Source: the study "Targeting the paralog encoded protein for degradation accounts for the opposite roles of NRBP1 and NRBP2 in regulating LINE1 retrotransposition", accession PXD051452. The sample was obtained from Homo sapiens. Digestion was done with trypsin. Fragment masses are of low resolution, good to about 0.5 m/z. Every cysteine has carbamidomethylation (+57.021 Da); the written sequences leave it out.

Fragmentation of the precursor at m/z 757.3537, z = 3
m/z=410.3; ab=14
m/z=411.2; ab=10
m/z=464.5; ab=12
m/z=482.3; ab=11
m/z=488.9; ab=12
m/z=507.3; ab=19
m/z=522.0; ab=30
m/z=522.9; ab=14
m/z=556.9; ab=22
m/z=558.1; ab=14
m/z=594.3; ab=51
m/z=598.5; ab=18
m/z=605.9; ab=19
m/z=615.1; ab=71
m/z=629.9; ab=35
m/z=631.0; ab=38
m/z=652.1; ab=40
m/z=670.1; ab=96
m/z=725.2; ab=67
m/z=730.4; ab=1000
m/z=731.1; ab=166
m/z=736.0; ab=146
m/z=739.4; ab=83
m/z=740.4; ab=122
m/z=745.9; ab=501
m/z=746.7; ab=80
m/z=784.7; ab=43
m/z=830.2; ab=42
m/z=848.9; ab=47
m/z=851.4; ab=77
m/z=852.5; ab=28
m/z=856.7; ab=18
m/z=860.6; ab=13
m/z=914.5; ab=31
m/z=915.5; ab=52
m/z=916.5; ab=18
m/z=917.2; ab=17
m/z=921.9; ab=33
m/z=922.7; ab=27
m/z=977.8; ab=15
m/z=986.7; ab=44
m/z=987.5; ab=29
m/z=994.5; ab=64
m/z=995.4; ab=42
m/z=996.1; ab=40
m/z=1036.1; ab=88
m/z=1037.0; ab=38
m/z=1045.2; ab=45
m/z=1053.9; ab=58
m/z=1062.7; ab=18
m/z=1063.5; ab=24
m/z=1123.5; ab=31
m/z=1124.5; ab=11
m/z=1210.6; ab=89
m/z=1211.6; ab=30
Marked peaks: 594.3 is y6; 851.4 is y8 +EQ; 994.5 is y9 +E(+14.02); 1123.5 is y10 +E; 1210.6 is y11 +S; 670.1 is y12++ +K; 784.7 is y14++ +ND; 921.9 is y16++ +M(+15.99)K; 986.7 is y17++ +E; 1036.1 is y18++ +V; 914.5 is b8-H2O; 915.5 is b8-NH3; 852.5 is y8 iso1; 916.5 is b8-NH3 iso1; 995.4 is y9 iso1; 1124.5 is y10 iso1; 1211.6 is y11 iso1
Rank 1: QAVEM(+15.99)KNDKSEE(+14.02)EQSSSSVK
Estimated probability: 55%
Other possibilities: QAVEM(+15.99)KNDKSE(+14.02)EEQSSSSVK (prob. 15%); QAVEM(+15.99)KNDKSEEE(+14.02)QSSSSVK (prob. 15%)
The doubt is over which residue is modified.
Source protein: Heterogeneous nuclear ribonucleoproteins C1/C2 (HNRNPC, P07910); Position in protein: 224-243; Protein's organism: Homo sapiens